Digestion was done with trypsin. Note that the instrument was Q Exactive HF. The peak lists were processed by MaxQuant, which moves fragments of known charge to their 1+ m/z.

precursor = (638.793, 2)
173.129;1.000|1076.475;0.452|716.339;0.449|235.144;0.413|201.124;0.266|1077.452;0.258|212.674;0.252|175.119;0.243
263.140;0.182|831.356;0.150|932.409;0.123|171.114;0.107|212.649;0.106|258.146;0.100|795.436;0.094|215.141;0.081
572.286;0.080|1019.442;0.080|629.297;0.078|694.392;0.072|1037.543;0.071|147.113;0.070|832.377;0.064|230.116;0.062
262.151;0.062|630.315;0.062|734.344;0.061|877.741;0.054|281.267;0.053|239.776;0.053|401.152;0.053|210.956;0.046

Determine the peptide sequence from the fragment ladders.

Precursor record: m/z 638.793 | charge 2+ | neutral mass 1275.571 Da.

y ladder from the C-terminus, baseline water + proton = 19.018:
y1 175.119: +156.101 = R
y2 262.151: +87.032 = S
y4 572.286: +310.135 = possibly F + Y (order not shown)
y5 629.297: +57.011 = G
y6 716.339: +87.042 = S
y7 831.356: +115.017 = D
y8 932.409: +101.053 = T
y9 1019.442: +87.033 = S
y10 1076.475: +57.033 = G
Intact peptide (MH+) less the final y ion: 200.10 = possibly L/I + S, or T + V (order not shown)

b series, N-terminal end first, starting from the mass of a proton (1.007):
b2 201.124: +200.117 = possibly L/I + S, or T + V (order not shown)
b3 258.146: +57.022 = G

Sequence with mass gaps: <gap 200.117>GSTDSG<gap 310.135>SR.

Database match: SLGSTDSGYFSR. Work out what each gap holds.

SL weighs 200.116, for the gap of 200.117.
YF weighs 310.132, for the gap of 310.135.
Peptide mass: 1275.573 Da (calculated).

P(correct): 0.99
Interpreted peaks: 175.119 y1 +R, 262.151 y2 +S, 572.286 y4 +YF, 629.297 y5 +G, 716.339 y6 +S, 831.356 y7 +D, 932.409 y8 +T, 1019.442 y9 +S, 1076.475 y10 +G, 201.124 b2 +SL, 258.146 b3 +G, 173.129 a2, 171.114 LG internal